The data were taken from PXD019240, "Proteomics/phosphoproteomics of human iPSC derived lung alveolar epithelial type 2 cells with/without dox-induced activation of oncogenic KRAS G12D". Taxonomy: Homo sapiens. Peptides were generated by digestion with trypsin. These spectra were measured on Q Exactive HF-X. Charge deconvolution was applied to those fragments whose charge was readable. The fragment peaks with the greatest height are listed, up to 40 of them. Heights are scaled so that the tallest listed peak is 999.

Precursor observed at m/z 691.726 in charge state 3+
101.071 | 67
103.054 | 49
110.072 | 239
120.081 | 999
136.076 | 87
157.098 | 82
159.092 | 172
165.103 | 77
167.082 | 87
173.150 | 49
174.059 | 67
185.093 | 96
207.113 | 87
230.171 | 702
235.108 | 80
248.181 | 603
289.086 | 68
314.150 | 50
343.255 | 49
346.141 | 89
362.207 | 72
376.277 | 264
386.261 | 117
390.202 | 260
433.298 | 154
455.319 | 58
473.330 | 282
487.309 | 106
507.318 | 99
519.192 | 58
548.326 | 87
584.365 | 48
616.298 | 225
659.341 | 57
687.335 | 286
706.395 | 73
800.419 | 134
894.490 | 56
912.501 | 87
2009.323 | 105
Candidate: [+229.1629]-GSLPSGTTIEWLEPK[+229.1629]
Reliability: 0.90
Also possible: nothing close
Mods: a TMT 6/10/11-plex tag on the N-terminus and a TMT 6/10/11-plex tag on K15
Molecular formula: C89[13C]8H155N19[15N]2O28
Calculated mass: 2072.1560 Da
Share of listed intensity explained: 27%
Backbone bonds with an ion: 4 of 14
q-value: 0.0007
Organism: Homo sapiens
Precursor neutral mass: 2072.156 Da
Order not fixed by the main ion series: G1-L3, S5-E13
Marked peaks: 230.171 is whole tag; 473.330 is y2; 376.277 is y1; 159.092 is imm W; 487.309 is b3; 912.501 is b8-H2O; 455.319 is y2-H2O; 584.365 is b4